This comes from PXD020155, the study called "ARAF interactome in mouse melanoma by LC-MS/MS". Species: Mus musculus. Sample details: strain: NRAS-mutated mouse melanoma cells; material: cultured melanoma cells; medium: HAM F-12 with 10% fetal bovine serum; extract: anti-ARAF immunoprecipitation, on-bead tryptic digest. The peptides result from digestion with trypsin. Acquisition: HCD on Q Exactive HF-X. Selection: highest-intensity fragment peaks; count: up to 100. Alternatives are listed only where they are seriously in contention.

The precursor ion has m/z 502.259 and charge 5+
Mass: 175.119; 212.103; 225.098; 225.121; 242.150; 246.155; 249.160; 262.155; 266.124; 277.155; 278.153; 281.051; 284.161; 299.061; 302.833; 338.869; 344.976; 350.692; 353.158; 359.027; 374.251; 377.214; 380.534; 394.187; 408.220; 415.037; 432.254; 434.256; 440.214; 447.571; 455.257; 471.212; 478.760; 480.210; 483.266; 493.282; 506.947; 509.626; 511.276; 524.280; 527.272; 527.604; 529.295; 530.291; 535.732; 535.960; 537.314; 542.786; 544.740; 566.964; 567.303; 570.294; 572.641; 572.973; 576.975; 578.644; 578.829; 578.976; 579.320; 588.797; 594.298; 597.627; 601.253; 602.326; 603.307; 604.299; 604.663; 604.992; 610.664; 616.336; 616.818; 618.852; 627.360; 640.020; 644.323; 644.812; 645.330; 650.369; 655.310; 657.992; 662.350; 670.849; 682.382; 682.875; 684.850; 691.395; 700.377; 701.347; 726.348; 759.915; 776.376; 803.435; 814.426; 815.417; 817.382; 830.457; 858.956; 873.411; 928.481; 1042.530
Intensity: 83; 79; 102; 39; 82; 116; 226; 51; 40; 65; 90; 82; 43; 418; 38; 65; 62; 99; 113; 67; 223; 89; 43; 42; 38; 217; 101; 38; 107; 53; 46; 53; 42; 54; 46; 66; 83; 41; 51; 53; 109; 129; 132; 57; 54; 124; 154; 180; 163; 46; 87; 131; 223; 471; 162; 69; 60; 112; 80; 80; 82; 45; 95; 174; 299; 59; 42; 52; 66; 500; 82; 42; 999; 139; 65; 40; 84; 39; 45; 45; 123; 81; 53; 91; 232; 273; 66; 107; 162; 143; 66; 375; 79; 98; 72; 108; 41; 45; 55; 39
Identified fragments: [(175.12, "y1"), (246.16, "y2"), (350.69, "y5^2"), (374.25, "y3"), (380.53, "y9^3"), (478.76, "b8^2"), (527.27, "b13^3"), (527.60, "b13^3 isotope"), (537.31, "y4"), (542.79, "b9^2"), (570.29, "y9^2"), (603.31, "b15^3"), (684.85, "b11^2"), (700.38, "y5"), (928.48, "y7"), (1042.53, "y8")]
Call: RNPRPATYQFHPNLDYYKAR
Chance of being right: 0.99
Not ruled out: nothing close
Formula: C114H167N35O30 | Monoisotopic mass: 2506.2618 Da | Intensity explained: 18% | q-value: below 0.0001 | Source protein: TBC1 domain family member 5 (Tbc1d5, Q80XQ2) | Protein positions: 416-435 | Organism: Mus musculus | Precursor neutral mass: 2506.259 Da | Residues the ladder does not order: R1-Y8, F10-H11, L14-D15